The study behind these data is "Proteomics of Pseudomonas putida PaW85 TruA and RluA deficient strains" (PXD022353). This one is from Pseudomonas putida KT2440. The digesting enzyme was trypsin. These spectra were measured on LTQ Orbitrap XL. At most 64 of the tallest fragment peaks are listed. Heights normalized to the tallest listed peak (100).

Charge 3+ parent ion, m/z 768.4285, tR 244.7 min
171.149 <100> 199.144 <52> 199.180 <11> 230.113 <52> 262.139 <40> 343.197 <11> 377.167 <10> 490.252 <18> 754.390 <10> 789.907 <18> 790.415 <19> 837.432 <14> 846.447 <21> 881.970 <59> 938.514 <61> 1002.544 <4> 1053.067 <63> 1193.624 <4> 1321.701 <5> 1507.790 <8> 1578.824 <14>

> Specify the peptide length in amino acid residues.
20 amino acid residues.

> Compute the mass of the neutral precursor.
Evaluating 3 × (m/z − 1.00728) gives 2302.264 Da.

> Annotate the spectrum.
y2 +DK (262.139); y3 +D (377.167); y4 +L (490.252); y7 +SFI (837.432); y10 +DKL (1193.624); y11 +Q (1321.701); y12 +W (1507.790); y12(2+) (754.390); y13 +A (1578.824); y13(2+) (789.907); y14(2+) +L (846.447); y15(2+) +A (881.970); y16(2+) +L (938.514); y17(2+) +Q (1002.544); y18(2+) +T (1053.067); b2 +VV (199.144); a2 (171.149); int(TQ) (230.113); int(TQL) (343.197); y13(2+) iso1 (790.415)

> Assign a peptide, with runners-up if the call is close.
1) VVTQLALAWQDKLSFILDDK [99%]